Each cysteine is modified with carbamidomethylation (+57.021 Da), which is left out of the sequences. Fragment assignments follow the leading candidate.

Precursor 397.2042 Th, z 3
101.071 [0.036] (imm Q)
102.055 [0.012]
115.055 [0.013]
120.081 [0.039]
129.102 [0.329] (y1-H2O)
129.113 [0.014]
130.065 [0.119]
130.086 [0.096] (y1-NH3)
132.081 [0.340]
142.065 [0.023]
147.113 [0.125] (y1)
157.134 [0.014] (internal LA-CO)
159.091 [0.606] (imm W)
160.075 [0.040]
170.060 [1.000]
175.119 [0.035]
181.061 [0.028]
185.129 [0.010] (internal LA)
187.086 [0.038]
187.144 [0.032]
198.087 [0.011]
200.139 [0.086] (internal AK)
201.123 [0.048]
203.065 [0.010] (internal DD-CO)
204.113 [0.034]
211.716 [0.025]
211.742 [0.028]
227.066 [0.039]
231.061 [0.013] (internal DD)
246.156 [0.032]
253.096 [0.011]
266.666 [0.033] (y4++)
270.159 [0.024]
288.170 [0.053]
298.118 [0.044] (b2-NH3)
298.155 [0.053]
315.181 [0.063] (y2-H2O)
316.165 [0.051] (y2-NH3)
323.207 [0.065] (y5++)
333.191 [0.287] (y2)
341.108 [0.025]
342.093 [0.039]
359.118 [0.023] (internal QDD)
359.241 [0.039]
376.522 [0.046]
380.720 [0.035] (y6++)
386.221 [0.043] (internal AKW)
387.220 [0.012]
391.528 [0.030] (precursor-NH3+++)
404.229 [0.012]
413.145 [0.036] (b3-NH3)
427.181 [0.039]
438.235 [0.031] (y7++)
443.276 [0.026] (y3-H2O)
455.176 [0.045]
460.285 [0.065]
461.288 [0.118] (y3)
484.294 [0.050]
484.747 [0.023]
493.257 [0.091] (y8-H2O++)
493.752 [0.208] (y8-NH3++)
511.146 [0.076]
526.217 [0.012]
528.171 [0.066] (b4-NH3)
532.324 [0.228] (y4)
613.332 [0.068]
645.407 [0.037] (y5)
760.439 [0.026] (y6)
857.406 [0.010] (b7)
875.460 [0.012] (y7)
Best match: WQDDLAKWK
Match confidence: 0.99
Calculated mass: 1188.5928 Da
Precursor mass error: -1.7 ppm
Cleavages seen: 7 of 8
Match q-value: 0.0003
Protein's organism: Mus musculus
Observed mass: 1188.591 Da
Stretches of unproven order: W1-Q2

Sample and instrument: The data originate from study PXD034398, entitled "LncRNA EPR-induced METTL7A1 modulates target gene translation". Species: Mus musculus. Proteins were cut into peptides with trypsin. Acquired on Q Exactive.